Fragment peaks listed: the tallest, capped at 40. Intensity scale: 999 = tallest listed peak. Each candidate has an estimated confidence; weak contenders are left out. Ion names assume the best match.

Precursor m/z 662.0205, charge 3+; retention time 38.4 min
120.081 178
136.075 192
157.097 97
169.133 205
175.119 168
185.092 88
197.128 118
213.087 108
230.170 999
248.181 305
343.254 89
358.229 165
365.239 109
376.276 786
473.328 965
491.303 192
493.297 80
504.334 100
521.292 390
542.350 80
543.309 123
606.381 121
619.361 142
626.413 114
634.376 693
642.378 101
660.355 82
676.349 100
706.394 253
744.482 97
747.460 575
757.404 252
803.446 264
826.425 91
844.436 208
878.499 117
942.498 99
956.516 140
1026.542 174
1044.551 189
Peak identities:
y1 +K[+229.1629]	376.276
y2 +D	491.303
y3 +Q	619.361
y4 +S	706.394
y5 +P	803.446
b2 +[+229.1629]-GA	358.229
b3 +Y	521.292
b4 +L	634.376
b5 +L	747.460
b6 +M	878.499
a3	493.297
a4	606.381
int. SP-CO	157.097
int. SP	185.092
Imm-Y	136.075
whole tag	230.170
First choice: [+229.1629]-GAYLLMESSPSQDK[+229.1629]
Confidence: secure, 99%
Other possibilities: none found
Molecular formula: C81[13C]8H144N18[15N]2O28S
Calculated monoisotopic mass: 1983.0389 Da
Mass error: +0.4 ppm
Bonds covered: 10 of 13
From protein: Monoglyceride lipase (Mgll, Q8R431)
Order taken from the database: G1-A2, E7-S9

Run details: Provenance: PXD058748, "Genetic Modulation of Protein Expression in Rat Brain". The origin of the sample is Rattus norvegicus. Conditions of this sample: material: whole brain. The digesting enzyme was trypsin. How were the spectra acquired? On Orbitrap Fusion, using HCD.